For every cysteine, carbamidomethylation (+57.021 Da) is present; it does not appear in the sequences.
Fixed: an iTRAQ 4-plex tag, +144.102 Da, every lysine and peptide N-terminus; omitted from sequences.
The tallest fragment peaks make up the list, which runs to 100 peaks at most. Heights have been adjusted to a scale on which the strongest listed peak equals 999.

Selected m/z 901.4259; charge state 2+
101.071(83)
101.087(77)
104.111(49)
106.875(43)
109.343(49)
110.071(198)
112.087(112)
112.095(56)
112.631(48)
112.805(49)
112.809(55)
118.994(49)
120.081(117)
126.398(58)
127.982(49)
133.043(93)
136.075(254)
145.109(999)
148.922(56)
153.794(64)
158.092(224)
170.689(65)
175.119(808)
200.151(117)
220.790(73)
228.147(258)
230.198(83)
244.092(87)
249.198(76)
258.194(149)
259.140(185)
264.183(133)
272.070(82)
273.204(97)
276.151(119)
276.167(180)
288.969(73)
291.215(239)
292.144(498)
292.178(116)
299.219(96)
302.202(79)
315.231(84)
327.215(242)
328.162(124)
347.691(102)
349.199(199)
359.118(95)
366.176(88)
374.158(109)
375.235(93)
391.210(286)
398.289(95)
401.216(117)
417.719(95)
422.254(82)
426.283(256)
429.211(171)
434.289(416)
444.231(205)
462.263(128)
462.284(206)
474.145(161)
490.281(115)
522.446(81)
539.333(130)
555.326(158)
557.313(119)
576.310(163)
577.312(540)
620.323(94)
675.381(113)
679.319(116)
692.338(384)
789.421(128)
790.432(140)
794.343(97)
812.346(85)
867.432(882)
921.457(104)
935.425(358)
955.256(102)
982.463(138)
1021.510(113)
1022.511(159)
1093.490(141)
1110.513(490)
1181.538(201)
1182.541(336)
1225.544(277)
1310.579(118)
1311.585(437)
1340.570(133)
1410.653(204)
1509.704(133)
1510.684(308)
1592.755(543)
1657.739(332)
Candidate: FGIDDQDYQNSVTR
Certainty: firm
Modifications: only the fixed ones; Chemical formula: C74[13C]3H116N21[15N]O28; Theoretical neutral mass: 1800.8400 Da; Error: -1.5 ppm; Share of listed intensity explained: 47%; Backbone bonds with an ion: 12 of 13; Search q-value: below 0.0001; Species: Mus musculus; Observed mass: 1800.837 Da
Fragment annotation: y1 175.119; y2 276.167; y3 375.235; y4 462.263; y5 576.310; y7 867.432; y8 982.463; y9 1110.513; y10 1225.544; y13 1510.684; b1 292.178; b2 349.199; b3 462.284; b4 577.312; b5 692.338; b7 935.425; y1-NH3 158.092; y2-NH3 259.140; y9-NH3 1093.490; a1 264.183; a3 434.289; int. DDQ 359.118; int. QNSV 429.211; int. DDQD 474.145; immonium Q 101.071; immonium R-NH3 112.087; immonium F 120.081; immonium Y 136.075; cleaved tag 145.109

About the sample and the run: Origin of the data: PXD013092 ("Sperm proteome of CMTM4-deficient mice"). Source organism: Mus musculus. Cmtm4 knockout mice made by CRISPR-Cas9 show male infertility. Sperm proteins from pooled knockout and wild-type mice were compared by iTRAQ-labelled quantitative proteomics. Recorded for this sample: material: sperm; itraq mix: Cmtm4 knockout and wild type. The digesting enzyme was trypsin. Spectra from Q Exactive.